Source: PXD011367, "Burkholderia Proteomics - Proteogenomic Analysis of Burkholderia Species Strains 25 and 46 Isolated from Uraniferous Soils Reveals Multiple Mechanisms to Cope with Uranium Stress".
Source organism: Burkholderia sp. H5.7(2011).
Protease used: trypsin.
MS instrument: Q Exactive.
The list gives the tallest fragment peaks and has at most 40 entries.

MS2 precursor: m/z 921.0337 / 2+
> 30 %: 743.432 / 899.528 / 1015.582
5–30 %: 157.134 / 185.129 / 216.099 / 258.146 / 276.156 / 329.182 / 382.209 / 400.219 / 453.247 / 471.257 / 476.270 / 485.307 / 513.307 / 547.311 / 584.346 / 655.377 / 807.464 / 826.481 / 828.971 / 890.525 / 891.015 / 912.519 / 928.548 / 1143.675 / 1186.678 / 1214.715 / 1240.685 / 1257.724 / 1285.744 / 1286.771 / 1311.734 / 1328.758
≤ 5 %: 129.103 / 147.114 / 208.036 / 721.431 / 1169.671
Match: ALSQLAAK(carb)SGKPVASIEK (90%)
Calculated monoisotopic mass: 1840.0418 Da
Error: +6.0 ppm
Explained intensity: 65%
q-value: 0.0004
Observed mass: 1840.053 Da
Explained peaks:
  129.103 y1-H2O
  147.114 y1
  157.134 a2
  185.129 b2
  216.099 internal SQ
  258.146 y2-H2O
  276.156 y2
  329.182 internal LSQ
  382.209 b4-H2O
  400.219 b4
  476.270 y4
  485.307 a5
  513.307 b5
  547.311 y5
  584.346 b6
  655.377 b7
  721.431 y14²⁺
  743.432 y7
  826.481 b8
  828.971 y16²⁺
  912.519 precursor-NH3²⁺
  928.548 y9
  1015.582 y10
  1169.671 y11-NH3
  1186.678 y11
  1240.685 y12-NH3
  1257.724 y12
  1311.734 y13-NH3
  1328.758 y13